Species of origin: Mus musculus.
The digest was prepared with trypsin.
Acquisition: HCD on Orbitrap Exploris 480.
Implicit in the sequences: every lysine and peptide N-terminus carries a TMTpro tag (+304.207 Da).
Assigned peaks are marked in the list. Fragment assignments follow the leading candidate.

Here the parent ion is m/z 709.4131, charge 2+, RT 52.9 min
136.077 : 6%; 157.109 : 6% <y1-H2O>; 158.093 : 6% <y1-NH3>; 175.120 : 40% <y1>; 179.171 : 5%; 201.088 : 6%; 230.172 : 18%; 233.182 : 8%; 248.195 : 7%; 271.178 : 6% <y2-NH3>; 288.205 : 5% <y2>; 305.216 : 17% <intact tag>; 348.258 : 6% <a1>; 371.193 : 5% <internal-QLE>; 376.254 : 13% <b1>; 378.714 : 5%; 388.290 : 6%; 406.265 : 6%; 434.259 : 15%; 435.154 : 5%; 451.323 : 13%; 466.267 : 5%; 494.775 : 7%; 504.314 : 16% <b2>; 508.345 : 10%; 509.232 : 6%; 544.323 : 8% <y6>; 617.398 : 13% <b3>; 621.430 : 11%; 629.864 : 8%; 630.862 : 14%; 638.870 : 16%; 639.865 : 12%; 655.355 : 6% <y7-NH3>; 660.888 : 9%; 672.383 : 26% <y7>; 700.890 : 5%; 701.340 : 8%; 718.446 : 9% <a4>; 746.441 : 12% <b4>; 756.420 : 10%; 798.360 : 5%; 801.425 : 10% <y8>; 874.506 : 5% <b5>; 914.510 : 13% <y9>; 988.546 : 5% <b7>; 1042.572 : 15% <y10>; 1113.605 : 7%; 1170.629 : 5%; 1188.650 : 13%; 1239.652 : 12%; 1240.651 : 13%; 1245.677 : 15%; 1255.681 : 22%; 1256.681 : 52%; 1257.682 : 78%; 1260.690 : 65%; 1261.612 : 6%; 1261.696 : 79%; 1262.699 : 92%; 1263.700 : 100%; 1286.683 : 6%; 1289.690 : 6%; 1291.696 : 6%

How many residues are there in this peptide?
11 amino acid residues.

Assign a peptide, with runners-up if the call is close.
* AQLEQGGAALR: confident

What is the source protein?
Coiled-coil and C2 domain-containing protein 1A (Cc2d1a, Q8K1A6), residues 884 to 894.

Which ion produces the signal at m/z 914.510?
The peak at m/z 914.510 is assigned to y9, which represents the last 9 residues (LEQGGAALR), charge 1+.

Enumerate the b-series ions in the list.
b1, b2, b3, b4, b5 and b7.